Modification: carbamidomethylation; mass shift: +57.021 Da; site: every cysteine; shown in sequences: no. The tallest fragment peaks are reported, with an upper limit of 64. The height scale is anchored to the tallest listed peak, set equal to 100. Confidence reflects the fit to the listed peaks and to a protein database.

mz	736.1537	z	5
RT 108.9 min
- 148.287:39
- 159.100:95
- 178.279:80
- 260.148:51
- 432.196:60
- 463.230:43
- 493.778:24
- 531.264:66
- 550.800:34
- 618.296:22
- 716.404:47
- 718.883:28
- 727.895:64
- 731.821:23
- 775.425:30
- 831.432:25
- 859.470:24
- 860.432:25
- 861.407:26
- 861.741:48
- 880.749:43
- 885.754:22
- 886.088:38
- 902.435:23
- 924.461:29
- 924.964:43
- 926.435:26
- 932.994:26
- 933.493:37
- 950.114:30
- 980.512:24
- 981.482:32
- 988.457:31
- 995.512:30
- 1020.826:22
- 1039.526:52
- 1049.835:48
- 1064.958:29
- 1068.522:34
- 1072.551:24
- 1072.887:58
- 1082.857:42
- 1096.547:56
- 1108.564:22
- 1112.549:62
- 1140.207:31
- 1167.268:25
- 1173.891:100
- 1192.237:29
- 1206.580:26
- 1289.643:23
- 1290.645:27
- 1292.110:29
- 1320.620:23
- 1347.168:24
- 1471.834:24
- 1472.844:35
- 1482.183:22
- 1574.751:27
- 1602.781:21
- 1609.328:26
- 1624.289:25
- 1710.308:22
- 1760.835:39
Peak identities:
mz,ion
159.100,z1
260.148,z2
432.196,z4
531.264,z5
618.296,z6
716.404,c6
718.883,c13++
731.821,z14++
775.425,c14++
831.432,c7
859.470,c16++
861.407,z24+++
861.741,z24+++ M+1
932.994,c17++
933.493,c17++ M+1
1020.826,c28+++
1039.526,c9
1049.835,c29+++
1064.958,z20++
1082.857,c30+++
1096.547,c10
1108.564,c20++
1140.207,c32+++
1173.891,c33+++
Leading candidate: SEINRVDAHGNILLAPM(ox)DVHNEMNEVAGSVGDTR [fairly confident, 90%]
Molecular formula: C151H246N48O55S2; Monoisotopic mass: 3675.7370 Da; Intensity explained: 44%; Bond coverage: 14 of 33; Protein's organism: Mus musculus; Precursor neutral mass: 3675.732 Da; Order taken from the database: S1-V6, A8-H9, N11-L13, A15-P16, D18-H20, N21-G28, G31-D32

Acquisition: Sample source (organism): Mus musculus. Sample conditions: material: hippocampal synaptosomes; treatment: DSSO cross-linking. Digestion: trypsin. Acquisition details: instrument LTQ Orbitrap, fragmentation ETD.